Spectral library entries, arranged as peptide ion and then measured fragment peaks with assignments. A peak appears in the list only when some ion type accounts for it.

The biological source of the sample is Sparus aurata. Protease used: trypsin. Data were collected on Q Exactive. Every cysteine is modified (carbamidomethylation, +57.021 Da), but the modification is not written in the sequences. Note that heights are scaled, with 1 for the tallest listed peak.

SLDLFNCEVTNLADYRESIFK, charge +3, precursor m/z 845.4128
1) {1555.815, 0.09} = y13
2) {1456.742, 0.25} = y12
3) {1355.692, 0.14} = y11
4) {1241.651, 0.11} = y10
5) {1167.566, 0.14} = y19^2
6) {1128.568, 0.22} = y9
7) {1110.042, 0.07} = y18^2
8) {1057.531, 0.13} = y8
9) {1053.501, 0.28} = y17^2
10) {979.968, 0.31} = y16^2
11) {971.453, 0.08} = y16-NH3^2
12) {942.503, 0.33} = y7
13) {923.446, 0.24} = y15^2+i
14) {922.945, 0.20} = y15^2
15) {842.930, 0.09} = y14^2
16) {778.409, 0.11} = y13^2
17) {728.875, 0.15} = y12^2
18) {429.234, 0.11} = b4
19) {404.122, 0.13} = int. NCE
20) {401.239, 0.06} = a4
21) {389.148, 0.07} = int. CEV
22) {316.150, 1.00} = b3
23) {294.181, 0.23} = y2
24) {290.080, 0.09} = int. CE
25) {275.080, 0.14} = int. NC
26) {262.118, 0.09} = int. FN
27) {261.159, 0.09} = int. LF
28) {233.165, 0.11} = int. LF-CO
29) {229.118, 0.19} = int. LD
30) {201.123, 0.62} = b2
Match confidence: 99%

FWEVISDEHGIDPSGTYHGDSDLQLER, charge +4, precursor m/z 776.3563
1) {1674.756, 0.16} = y15
2) {1214.530, 0.12} = y22^2
3) {1169.547, 0.23} = y10
4) {1048.977, 0.17} = y19^2
5) {1032.488, 0.66} = y9
6) {980.449, 0.50} = y18^2
7) {975.471, 0.12} = y8
8) {924.086, 0.51} = y25^3+i
9) {923.752, 0.25} = y25^3
10) {895.400, 0.15} = y16^2
11) {881.072, 0.30} = y24^3+i
12) {880.736, 0.17} = y24^3
13) {860.444, 0.17} = y7
14) {847.716, 0.26} = y23^3
15) {837.883, 1.00} = y15^2
16) {810.354, 0.26} = y22^3+i
17) {810.020, 0.10} = y22^3
18) {745.843, 0.10} = y13^2
19) {737.335, 0.08} = y13-NH3^2
20) {666.804, 0.09} = y11^2
21) {658.385, 0.26} = y5
22) {585.279, 0.28} = y10^2
23) {469.165, 0.09} = int. SDEH
24) {463.195, 0.21} = b3
25) {423.197, 0.11} = int. HGID
26) {334.153, 0.64} = b2
27) {316.127, 0.16} = int. WE
28) {306.158, 0.86} = a2
29) {245.075, 0.09} = int. DE
30) {243.132, 0.10} = int. LE
31) {229.117, 0.30} = int. EV
32) {215.137, 0.13} = int. LE-CO
33) {213.158, 0.12} = int. VI
Match confidence: 99%